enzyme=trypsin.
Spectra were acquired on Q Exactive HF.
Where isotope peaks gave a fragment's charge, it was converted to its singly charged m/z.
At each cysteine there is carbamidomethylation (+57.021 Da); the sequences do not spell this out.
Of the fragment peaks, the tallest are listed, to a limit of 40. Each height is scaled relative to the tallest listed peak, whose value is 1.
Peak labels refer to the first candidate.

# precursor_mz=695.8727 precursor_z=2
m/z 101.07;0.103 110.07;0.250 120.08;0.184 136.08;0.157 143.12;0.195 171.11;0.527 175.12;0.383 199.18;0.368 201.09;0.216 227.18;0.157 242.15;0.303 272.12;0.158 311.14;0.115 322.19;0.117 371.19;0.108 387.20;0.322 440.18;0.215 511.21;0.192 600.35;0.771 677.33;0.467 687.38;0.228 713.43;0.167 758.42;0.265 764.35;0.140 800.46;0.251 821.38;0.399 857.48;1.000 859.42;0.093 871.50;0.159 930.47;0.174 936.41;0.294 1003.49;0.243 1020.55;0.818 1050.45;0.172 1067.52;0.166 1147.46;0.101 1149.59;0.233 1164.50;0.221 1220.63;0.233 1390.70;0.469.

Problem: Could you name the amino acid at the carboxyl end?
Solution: Residue: arginine (R).

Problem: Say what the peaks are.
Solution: imm. Q 101.07, imm. Y 136.08, a2 143.12, b2 171.11, y1 175.12, int(AE) 201.09, b3 242.15, int(AAE) 272.12, b4 371.19, y5 600.35, y6 713.43, y7 800.46, y8 857.48, y9 1020.55, y10 1149.59, y11 1220.63

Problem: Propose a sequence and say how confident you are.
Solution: VAAEYGSLPQTVR
Reliability: very high, 99%

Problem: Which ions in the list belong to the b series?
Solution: b2, b3 and b4.

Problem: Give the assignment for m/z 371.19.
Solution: The ion b4 gives the peak at m/z 371.19; it corresponds to the first 4 residues (VAAE), charge 1+.

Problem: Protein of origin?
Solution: Bifunctional uridylyltransferase/uridylyl-removing enzyme (glnD, A0ABY3YYZ4), residues 941 to 953.